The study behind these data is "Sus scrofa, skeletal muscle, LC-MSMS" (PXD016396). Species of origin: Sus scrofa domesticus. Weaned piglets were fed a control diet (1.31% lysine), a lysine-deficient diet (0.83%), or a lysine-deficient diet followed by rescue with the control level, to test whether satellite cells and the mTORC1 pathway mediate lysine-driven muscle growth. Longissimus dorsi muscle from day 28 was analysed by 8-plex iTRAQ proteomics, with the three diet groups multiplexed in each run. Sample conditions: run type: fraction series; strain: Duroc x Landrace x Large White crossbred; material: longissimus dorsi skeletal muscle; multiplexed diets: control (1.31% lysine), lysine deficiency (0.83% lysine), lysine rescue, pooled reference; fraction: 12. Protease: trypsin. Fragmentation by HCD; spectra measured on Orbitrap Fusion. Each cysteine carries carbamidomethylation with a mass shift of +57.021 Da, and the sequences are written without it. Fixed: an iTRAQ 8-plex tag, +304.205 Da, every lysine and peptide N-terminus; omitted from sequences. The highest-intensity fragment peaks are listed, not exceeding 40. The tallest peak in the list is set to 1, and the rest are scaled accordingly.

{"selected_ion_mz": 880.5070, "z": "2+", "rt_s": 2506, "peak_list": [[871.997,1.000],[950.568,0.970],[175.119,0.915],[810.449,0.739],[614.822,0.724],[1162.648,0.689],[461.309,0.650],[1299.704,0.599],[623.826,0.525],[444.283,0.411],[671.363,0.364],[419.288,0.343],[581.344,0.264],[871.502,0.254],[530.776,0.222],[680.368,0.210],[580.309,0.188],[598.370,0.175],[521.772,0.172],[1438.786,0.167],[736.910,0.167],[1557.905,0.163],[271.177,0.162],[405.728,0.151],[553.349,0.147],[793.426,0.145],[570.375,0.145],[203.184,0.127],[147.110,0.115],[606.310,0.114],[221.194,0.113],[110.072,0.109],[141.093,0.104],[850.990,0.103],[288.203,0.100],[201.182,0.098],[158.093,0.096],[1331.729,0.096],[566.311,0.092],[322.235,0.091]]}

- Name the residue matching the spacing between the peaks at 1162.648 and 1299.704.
  The difference is 137.056, which corresponds to histidine (H), residue mass 137.059.

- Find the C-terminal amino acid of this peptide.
  The residue is arginine (R).

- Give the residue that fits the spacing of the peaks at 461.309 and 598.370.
  Delta = 137.061; match: histidine (H) (residue mass 137.059).

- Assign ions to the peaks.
  175.119 = y1, 288.203 = y2, 950.568 = y8, 1162.648 = y10, 1299.704 = y11, 461.309 = b1, 598.370 = b2, 810.449 = b4, 530.776 = b6(2+), 580.309 = b7(2+), 623.826 = b8(2+), 680.368 = b9(2+), 736.910 = b10(2+), 158.093 = y1-NH3, 271.177 = y2-NH3, 581.344 = b2-NH3, 793.426 = b4-NH3, 521.772 = b6-H2O(2+), 614.822 = b8-H2O(2+), 671.363 = b9-H2O(2+), 570.375 = a2, 871.502 = p-H2O(2+), 871.997 = p-NH3(2+), 110.072 = immonium H

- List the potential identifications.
  RHPDYSVSLLLR (prob. 0.99)

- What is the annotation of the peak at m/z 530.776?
  Assignment for m/z 530.776: b6(2+), i.e. the first 6 residues (RHPDYS), charge 2+.

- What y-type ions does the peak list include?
  y1, y2, y8, y10 and y11.

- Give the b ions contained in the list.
  b1, b2, b4, b6, b7, b8, b9 and b10.